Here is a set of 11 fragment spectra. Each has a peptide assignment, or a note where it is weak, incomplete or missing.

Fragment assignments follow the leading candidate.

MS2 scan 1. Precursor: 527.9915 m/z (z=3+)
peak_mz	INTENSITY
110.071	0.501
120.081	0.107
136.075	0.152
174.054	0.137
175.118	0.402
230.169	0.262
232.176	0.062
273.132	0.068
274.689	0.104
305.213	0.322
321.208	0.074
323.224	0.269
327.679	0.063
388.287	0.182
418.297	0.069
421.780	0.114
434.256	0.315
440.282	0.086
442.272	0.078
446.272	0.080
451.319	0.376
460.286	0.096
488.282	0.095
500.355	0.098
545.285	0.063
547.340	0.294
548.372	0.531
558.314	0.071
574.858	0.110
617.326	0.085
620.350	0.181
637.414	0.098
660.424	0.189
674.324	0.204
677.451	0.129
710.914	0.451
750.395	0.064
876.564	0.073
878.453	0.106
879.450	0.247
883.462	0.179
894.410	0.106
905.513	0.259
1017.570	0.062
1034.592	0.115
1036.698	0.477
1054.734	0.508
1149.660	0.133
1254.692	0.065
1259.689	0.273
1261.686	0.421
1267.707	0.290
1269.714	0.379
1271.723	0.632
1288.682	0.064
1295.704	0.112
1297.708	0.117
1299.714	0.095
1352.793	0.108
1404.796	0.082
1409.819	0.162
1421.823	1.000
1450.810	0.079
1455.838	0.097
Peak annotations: y1 +K[+304.2071] 451.319, y2 +P 548.372, y2^2+ 274.689, y6^2+ 574.858, b1 +[+304.2071]-E 434.256, b2 +I 547.340, b3 +L 660.424, b5 +W[+31.9898]R 1034.592, y4-17 905.513, b5-17 1017.570, cleaved tag 305.213
Top hit: [+304.2071]-EILW[+31.9898]RPK[+304.2071]
Confidence: very likely
Intensity explained: 21%; Protein: Asparagine synthetase [glutamine-hydrolyzing] (Asns, Q61024); Organism: Mus musculus

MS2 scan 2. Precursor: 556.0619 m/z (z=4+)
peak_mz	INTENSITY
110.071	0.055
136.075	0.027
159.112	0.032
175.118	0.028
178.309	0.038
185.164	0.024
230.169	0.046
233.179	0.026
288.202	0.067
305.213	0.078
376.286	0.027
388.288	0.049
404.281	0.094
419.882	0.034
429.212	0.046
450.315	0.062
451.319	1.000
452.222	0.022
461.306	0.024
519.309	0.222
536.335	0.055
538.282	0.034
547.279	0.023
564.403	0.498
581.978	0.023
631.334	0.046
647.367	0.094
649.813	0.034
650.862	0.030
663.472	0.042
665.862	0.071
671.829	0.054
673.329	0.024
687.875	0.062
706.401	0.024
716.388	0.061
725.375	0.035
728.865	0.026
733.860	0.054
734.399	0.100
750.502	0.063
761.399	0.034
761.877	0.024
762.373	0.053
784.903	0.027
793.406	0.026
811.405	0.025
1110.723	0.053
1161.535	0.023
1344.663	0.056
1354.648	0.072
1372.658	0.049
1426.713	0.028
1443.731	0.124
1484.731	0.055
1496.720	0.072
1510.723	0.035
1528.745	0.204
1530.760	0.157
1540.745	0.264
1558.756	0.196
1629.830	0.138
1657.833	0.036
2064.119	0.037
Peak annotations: y1 +K[+304.2071] 451.319, y2 +I 564.403, y3 +V 663.472, y4 +S 750.502, y9^2+ 631.334, y10^2+ +L 687.875, b1 +[+304.2071]-V 404.281, b2 +D 519.309, b3 +Q 647.367, b4 +S 734.399, b10 1372.658, b12 +VS 1558.756, b13 +V 1657.833, b4-18 716.388, b10-18 1354.648, b12-18 1540.745, a1 376.286, a4 706.401, a10 1344.663, a12 1530.760, a13 1629.830, cleaved tag 305.213
Top hit: [+304.2071]-VDQSILTGESVSVIK[+304.2071] + a calcium ion in place of two protons (+37.947 Da) (site open)
Confidence: very likely

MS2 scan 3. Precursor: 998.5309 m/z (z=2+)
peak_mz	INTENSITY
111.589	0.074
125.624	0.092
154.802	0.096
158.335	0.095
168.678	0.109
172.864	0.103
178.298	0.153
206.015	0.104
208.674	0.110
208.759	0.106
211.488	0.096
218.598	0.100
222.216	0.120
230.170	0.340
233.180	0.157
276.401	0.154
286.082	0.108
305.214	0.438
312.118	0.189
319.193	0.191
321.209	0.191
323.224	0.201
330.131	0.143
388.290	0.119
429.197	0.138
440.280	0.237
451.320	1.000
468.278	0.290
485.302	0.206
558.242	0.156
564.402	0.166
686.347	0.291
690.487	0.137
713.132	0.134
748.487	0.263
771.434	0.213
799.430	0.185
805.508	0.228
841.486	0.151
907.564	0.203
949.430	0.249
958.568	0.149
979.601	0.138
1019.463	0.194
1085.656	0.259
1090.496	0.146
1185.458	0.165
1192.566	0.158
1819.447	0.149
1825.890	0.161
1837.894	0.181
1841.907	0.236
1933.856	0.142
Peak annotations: y1 +K[+304.2071] 451.320, y2 +I 564.402, y4 +PS 748.487, y5 +G 805.508, b1 +[+304.2071]-Y 468.278, b2 +W[+31.9898] 686.347, b3 +L 799.430, b5 +C[+45.9877]A 1019.463, b6 +A 1090.496, a1 440.280, a3 771.434, cleaved tag 305.214
Top hit: [+304.2071]-YW[+31.9898]LC[+45.9877]AATGPSIK[+304.2071]
Confidence: toss-up

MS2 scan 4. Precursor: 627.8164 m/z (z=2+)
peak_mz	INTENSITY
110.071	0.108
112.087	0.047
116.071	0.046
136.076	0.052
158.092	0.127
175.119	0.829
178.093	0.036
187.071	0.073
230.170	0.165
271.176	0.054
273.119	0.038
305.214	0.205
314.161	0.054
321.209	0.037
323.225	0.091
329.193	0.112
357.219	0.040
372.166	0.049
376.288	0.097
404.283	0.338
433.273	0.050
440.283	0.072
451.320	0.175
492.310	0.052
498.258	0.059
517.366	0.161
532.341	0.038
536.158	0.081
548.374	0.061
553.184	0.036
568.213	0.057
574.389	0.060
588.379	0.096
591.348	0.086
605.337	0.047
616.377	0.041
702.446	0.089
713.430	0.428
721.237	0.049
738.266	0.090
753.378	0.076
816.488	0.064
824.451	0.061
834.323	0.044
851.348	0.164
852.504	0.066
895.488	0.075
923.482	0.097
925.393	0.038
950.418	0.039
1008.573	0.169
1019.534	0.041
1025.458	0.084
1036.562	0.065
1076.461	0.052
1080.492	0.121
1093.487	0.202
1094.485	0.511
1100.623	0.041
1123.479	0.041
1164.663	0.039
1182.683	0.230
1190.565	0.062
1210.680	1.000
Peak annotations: y1 +R 175.119, y4 +NC[+45.9877]D 553.184, y6 +GQ 738.266, y7 +I 851.348, b1 +[+304.2071]-V 404.283, b2 +I 517.366, b3 +G 574.389, b4 +Q 702.446, b5 +N 816.488, y1-17 158.092, y2-17 273.119, y4-17 536.158, y6-17 721.237, y7-17 834.323, a1 376.288, imm R-17 112.087, cleaved tag 305.214
Top hit: [+304.2071]-VIGQNC[+45.9877]DR
Confidence: very likely
Protein: Laminin subunit beta-1 (Lamb1, P02469); Organism: Mus musculus

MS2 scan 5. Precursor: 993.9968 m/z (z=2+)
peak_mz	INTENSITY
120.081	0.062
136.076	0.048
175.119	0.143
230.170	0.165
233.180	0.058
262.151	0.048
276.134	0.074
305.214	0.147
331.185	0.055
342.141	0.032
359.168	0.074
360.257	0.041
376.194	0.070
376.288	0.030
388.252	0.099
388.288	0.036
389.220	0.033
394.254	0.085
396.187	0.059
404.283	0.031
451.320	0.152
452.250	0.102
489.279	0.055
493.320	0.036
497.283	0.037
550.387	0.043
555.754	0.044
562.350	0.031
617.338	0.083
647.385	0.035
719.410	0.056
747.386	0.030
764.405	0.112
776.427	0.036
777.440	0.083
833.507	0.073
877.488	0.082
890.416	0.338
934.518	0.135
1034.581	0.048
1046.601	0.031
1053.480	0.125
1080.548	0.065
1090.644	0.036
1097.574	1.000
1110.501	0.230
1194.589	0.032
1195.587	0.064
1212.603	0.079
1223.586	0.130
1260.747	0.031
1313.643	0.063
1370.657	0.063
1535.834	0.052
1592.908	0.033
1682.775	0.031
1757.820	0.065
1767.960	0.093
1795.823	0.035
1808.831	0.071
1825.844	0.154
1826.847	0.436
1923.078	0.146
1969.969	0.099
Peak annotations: y1 +R 175.119, y2 +S 262.151, y3 +N 376.194, y4 +I 489.279, y5 +Q 617.338, y6 +F 764.405, y7 +I 877.488, y8 +G 934.518, y9 +Y 1097.574, y10 +D 1212.603, y11 +T 1313.643, b6 890.416, b7 +Y 1053.480, b8 +G 1110.501, b9 +I 1223.586, b10 +F 1370.657, y3-17 359.168, y6-17 747.386, y9-17 1080.548, y10-18 1194.589, a9 1195.587, int. FQ 276.134, int. IFQ 389.220, imm F 120.081, imm Y 136.076, cleaved tag 305.214
Top hit: [+304.2071]-GD[-18.0106]QSTDYGIFQINSR
Confidence: toss-up
Next best: [+304.2071]-GDQS[-18.0106]TDYGIFQINSR (long shot)
The doubt is over which residue is modified.
Protein: Lysozyme C-2 (Lyz2, P08905); Organism: Mus musculus

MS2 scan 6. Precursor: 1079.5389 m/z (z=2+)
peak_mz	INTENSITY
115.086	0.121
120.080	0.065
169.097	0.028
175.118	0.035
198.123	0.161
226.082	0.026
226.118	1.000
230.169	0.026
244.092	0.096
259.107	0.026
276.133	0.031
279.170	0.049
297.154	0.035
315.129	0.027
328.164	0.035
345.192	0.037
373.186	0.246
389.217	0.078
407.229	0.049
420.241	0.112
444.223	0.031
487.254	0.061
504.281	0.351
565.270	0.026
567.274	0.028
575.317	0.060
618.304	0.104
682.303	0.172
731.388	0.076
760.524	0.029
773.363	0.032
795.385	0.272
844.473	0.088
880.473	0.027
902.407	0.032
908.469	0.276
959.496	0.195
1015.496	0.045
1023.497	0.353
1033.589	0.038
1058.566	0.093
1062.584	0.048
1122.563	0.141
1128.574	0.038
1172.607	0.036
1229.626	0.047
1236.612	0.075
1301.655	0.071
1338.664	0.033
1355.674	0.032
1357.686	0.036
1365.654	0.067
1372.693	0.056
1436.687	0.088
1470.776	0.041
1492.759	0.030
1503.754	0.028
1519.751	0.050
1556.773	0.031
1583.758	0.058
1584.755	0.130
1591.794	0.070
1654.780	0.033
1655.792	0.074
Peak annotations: y2 +FL 279.170, y3 +Q 407.229, y4 +P 504.281, y5 +A 575.317, y14 1591.794, b1 +[+304.2071]-D 420.241, b2 +M[+15.9949] 567.274, b3 +D 682.303, b4 +L 795.385, b5 +I 908.469, b6 +D 1023.497, b7 +V 1122.563, b8 +N 1236.612, b9 +E 1365.654, b10 +A 1436.687, b11 +F 1583.758, b12 +A 1654.780, y3-18 389.217, y4-17 487.254, b3-64 618.304, b4-64 731.388, b5-64 844.473, b6-64 959.496, b7-64 1058.566, b8-64 1172.607, b9-64 1301.655, b10-64 1372.693, b11-64 1519.751, a5 880.473, int. APQ 297.154, int. NEA 315.129, int. PQF 373.186, int. FAPQ 444.223, imm F 120.080
Top hit: [+304.2071]-DM[+15.9949]DLIDVNEAFAPQFL
Confidence: near certain
Intensity explained: 60%; Protein: 3-ketoacyl-CoA thiolase, mitochondrial (Acaa2, Q8BWT1); Organism: Mus musculus; Peptide ends: one end was not made by the enzyme

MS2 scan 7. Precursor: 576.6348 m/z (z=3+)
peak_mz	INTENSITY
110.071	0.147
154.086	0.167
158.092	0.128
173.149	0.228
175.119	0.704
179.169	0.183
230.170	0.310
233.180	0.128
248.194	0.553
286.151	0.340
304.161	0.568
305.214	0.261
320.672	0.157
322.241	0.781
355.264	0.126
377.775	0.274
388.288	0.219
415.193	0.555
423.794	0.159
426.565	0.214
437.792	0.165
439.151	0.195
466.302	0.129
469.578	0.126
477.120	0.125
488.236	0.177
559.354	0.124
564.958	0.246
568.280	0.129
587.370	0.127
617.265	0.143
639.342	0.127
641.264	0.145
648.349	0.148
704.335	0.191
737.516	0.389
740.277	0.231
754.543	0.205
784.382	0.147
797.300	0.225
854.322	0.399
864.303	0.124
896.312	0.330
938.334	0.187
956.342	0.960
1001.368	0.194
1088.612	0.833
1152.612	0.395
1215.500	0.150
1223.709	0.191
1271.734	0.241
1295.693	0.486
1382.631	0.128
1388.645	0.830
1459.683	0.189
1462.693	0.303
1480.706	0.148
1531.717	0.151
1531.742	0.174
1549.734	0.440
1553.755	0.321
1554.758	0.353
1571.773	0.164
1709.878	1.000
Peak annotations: y1 +R 175.119, y2 +E 304.161, y6 740.277, y7 +G 797.300, y8 +G 854.322, b1 +[+304.2071]-K[+304.2071] 737.516, b2^2+ +H 437.792, b3^2+ +G 466.302, b7 1295.693, b7^2+ 648.349, y1-17 158.092, y2-18 286.151, y3-18 415.193, b7-18^2+ 639.342, imm H 110.071, cleaved tag 305.214
Top hit: [+304.2071]-K[+304.2071]HGGPADEER + an aluminium ion in place of three protons (+23.958 Da) (site open)
Confidence: very likely
Protein: Superoxide dismutase [Cu-Zn] (Sod1, P08228); Organism: Mus musculus

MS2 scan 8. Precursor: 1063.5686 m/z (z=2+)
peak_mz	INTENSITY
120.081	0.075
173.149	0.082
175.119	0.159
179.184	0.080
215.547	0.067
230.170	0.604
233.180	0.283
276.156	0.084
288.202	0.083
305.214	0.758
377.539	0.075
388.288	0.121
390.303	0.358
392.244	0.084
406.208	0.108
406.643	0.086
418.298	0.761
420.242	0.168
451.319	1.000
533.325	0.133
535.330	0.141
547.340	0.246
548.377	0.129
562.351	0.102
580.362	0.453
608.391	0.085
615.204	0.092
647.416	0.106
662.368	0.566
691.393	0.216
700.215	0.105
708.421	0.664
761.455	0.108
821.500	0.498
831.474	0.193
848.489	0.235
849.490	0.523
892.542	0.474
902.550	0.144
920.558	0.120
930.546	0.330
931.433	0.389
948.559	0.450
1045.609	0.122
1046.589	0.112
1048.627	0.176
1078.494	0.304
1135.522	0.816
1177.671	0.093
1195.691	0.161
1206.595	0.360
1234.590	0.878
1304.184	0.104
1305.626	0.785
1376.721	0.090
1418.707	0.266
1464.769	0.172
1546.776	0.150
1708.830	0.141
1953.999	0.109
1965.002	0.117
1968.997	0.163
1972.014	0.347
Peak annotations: y1 +K[+304.2071] 451.319, y2 +E 580.362, y3 +Q 708.421, y4 +I 821.500, y5 +A 892.542, y7 +GV 1048.627, y8 +F 1195.691, y11 +GN[-17.0265]D 1464.769, y13 +ED 1708.830, b1 +[+304.2071]-I 418.298, b2 +E 547.340, b3 +D 662.368, b6 +GN[-17.0265]D 931.433, b7 +F 1078.494, b8 +G 1135.522, b9 +V 1234.590, b10 +A 1305.626, b11 +I 1418.707, b12 +Q 1546.776, y2-18 562.351, y3-17 691.393, a1 390.303, a9 1206.595, imm F 120.081, cleaved tag 305.214
Top hit: [+304.2071]-IEDGN[-17.0265]DFGVAIQEK[+304.2071]
Confidence: likely

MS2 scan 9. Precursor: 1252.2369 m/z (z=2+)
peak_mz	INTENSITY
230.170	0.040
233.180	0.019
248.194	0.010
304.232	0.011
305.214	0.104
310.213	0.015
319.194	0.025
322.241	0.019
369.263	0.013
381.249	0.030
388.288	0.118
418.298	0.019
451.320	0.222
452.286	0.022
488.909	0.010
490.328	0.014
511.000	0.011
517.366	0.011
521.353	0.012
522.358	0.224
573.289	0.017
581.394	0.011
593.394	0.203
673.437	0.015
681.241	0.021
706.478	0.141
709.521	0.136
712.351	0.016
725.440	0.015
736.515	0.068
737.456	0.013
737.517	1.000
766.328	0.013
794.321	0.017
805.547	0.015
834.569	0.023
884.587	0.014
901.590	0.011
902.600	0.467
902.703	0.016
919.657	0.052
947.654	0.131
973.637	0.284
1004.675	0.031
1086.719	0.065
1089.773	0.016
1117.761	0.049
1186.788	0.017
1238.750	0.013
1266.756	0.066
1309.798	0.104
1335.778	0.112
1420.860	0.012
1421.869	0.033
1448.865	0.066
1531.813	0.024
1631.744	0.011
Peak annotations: y1 +K[+304.2071] 451.320, y2 +A 522.358, y3 +A 593.394, y4 +L 706.478, y5 +V 805.547, y6 +P 902.600, y7 +A 973.637, y8 +I 1086.719, b1 +[+304.2071]-K[+304.2071] 737.517, b2 +P 834.569, b3 +I 947.654, b4 +G 1004.675, b5 +L 1117.761, b6 +C[+45.9877] 1266.756, a1 709.521, a3 919.657, int. PVL 310.213, int. PIGL 381.249, int. PVLAA 452.286, cleaved tag 305.214
Top hit: [+304.2071]-K[+304.2071]PIGLC[+45.9877]C[+45.9877]IAPVLAAK[+304.2071] picked at isotope +2
Confidence: very likely
Protein: Glutamine amidotransferase-like class 1 domain-containing protein 3, mitochondrial (Gatd3, Q9D172); Organism: Mus musculus

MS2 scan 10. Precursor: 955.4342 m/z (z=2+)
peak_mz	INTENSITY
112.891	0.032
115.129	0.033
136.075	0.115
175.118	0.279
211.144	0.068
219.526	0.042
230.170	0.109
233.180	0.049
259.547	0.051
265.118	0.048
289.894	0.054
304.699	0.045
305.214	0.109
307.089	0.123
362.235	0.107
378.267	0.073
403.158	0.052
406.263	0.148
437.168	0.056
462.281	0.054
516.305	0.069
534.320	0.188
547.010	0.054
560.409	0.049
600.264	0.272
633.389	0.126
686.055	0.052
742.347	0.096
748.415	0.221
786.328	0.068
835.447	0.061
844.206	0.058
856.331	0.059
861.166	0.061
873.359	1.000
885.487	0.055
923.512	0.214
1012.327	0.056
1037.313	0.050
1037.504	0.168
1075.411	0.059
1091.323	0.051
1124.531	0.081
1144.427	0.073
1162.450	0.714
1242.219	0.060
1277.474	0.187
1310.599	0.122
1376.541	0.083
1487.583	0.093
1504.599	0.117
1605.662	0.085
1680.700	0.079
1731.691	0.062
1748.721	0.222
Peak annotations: y1 +R 175.118, y4 +YIC[+45.9877] 600.264, y6 +GE 786.328, y7 +S 873.359, y9 +SD 1075.411, y10 +S 1162.450, y11 +D 1277.474, y12 +V 1376.541, y13 +Q 1504.599, b1 +[+304.2071]-T 406.263, b2 +Q 534.320, b3 +V 633.389, b4 +D 748.415, b5 +S 835.447, b7 +SD 1037.504, b8 +S 1124.531, b10 +GE 1310.599, y2-17 307.089, y7-17 856.331, y10-18 1144.427, y13-17 1487.583, b2-18 516.305, a1 378.267, int. SGEY 437.168, imm Y 136.075, cleaved tag 305.214
Top hit: [+304.2071]-TQVDSSDSGEYIC[+45.9877]R
Confidence: very likely
Protein: Titin (Ttn, A2ASS6); Organism: Mus musculus

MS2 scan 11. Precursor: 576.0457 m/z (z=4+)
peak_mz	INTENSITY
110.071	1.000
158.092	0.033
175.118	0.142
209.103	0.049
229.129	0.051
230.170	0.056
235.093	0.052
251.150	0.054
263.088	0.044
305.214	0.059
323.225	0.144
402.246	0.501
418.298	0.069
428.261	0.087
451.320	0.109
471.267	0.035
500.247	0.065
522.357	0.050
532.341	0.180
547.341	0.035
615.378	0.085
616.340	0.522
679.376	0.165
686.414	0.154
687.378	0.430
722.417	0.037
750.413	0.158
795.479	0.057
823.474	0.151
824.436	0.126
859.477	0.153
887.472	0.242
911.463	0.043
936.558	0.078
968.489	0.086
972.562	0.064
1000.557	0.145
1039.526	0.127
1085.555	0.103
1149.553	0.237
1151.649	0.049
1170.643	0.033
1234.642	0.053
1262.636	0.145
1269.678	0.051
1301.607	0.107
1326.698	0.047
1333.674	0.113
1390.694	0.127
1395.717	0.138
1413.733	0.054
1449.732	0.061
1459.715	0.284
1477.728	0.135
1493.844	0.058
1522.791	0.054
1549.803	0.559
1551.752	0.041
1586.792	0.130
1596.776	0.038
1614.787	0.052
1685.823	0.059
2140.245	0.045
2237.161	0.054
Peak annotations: y1 +R 175.118, y4 +GVA 402.246, y6 +VN[+0.9840] 616.340, y7 +A 687.378, y8 +H 824.436, y9 +S 911.463, y10 +G 968.489, y11 +A 1039.526, y13 +C[+45.9877]I 1301.607, y15 +HL 1551.752, b1 +[+304.2071]-I 418.298, b2 +N 532.341, b3 +M[+15.9949] 679.376, b4 +A 750.413, b5 +H 887.472, b6 +L 1000.557, b7 +C[+45.9877] 1149.553, b8 +I 1262.636, b9 +A 1333.674, b10 +G 1390.694, b11 +S 1477.728, b12 +H 1614.787, b13 +A 1685.823, y1-17 158.092, y2-17 229.129, y5-17 500.247, b3-64 615.378, b4-64 686.414, b5-64 823.474, b6-64 936.558, b7-64 1085.555, b9-64 1269.678, b10-64 1326.698, b11-64 1413.733, b11-18 1459.715, b12-18 1596.776, a4 722.417, a5 859.477, a6 972.562, a8 1234.642, a11 1449.732, a12 1586.792, int. AH 209.103, int. LC[+45.9877]-28 235.093, int. HL 251.150, int. LC[+45.9877] 263.088, imm H 110.071, cleaved tag 305.214
Top hit: [+304.2071]-INM[+15.9949]AHLC[+45.9877]IAGSHAVN[+0.9840]GVAR
Confidence: very likely

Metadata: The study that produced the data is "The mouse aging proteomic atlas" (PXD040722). Taxon: Mus musculus. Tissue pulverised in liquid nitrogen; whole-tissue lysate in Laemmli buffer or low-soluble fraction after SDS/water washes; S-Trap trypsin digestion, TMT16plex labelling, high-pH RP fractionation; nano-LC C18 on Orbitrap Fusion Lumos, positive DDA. The digest was prepared with trypsin. The measurements were made on Orbitrap Fusion Lumos.